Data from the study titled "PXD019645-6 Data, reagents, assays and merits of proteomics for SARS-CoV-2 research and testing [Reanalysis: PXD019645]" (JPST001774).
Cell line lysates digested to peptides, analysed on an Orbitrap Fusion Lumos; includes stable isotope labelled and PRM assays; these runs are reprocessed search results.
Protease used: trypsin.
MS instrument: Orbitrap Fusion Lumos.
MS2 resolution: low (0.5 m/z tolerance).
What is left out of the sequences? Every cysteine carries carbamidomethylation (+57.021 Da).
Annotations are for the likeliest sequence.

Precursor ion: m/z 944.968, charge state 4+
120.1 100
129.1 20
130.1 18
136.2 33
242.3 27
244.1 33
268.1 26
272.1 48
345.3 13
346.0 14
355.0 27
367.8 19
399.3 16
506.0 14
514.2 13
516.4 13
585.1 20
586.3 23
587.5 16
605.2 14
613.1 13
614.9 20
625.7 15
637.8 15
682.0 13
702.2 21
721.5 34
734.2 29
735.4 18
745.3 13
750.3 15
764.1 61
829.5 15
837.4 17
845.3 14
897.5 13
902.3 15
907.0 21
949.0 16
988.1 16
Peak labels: 272.1 = y2 +PR, 514.2 = y4 +LE, 764.1 = y12(2+), 244.1 = b2 +KD, 345.3 = b3 +T, 734.2 = b6 +EIF, 367.8 = b6(2+), 897.5 = b7 +Y, 988.1 = b17(2+), 845.3 = y13(2+) or b14-H2O(2+), 120.1 = imm. F, 136.2 = imm. Y
Shortlist: {"KDTEIFYQFTSFLSPGIIYHCDLTKEELEPR": 0.90}
Mods: only the fixed ones
Chemical formula: C173H258N40O53S
Calculated mass: 3775.8444 Da
Backbone bonds with an ion: 8 of 30
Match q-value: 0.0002